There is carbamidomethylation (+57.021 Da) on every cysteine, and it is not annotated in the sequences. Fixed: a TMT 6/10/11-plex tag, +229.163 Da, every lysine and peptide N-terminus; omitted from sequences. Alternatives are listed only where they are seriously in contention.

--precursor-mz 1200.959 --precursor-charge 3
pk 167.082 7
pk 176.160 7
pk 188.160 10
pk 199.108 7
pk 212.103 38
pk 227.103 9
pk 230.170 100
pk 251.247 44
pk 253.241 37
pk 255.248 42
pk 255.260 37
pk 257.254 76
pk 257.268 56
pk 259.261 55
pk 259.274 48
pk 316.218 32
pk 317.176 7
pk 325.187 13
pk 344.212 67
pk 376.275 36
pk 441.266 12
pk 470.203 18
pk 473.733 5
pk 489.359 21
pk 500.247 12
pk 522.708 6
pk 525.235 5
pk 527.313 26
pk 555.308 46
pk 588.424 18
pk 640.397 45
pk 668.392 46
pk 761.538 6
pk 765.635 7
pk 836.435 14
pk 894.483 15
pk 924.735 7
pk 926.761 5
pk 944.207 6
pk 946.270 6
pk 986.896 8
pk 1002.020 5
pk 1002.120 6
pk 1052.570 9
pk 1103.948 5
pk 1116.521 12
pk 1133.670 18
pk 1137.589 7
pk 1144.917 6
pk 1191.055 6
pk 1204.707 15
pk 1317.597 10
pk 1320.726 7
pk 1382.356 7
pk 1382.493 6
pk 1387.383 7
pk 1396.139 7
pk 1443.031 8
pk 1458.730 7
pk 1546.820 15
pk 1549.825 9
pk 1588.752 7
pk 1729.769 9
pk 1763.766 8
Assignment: NPNLPEWGLPNYSADVREDAPVFSDVIK
How sure: high
Intensity explained: 44% | Cleavages seen: 11 of 27 | Precursor neutral mass: 3599.855 Da | Order not shown by the fragments: P5-E6, W7-G8, L9-D19, P21-D25
Peak annotations:
cleaved tag	230.170
b1	344.212
b4	668.392
b3	555.308
a4	640.397
y1	376.275
a1	316.218
a3	527.313
y2	489.359
y8	1133.670
internal PEWG	470.203
y3	588.424
y9	1204.707
b6	894.483
internal PNL	325.187
internal DVRE	500.247
b2	441.266
y24-NH3++	1458.730
b8	1137.589

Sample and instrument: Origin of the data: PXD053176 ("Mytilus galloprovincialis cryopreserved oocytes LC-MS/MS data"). Sample source (organism): Mytilus galloprovincialis. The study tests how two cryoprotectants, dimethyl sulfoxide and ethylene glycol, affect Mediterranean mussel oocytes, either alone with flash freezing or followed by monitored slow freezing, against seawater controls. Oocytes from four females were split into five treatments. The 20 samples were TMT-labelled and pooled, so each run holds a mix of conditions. Recorded for this sample: material: oocytes; multiplexed conditions: seawater control, DMSO 1.5 M, ethylene glycol 1.5 M, each cryoprotectant with flash freezing or monitored slow freezing; fraction: 5. Peptides were produced with trypsin as the protease. Instrument of acquisition: LTQ Orbitrap Elite.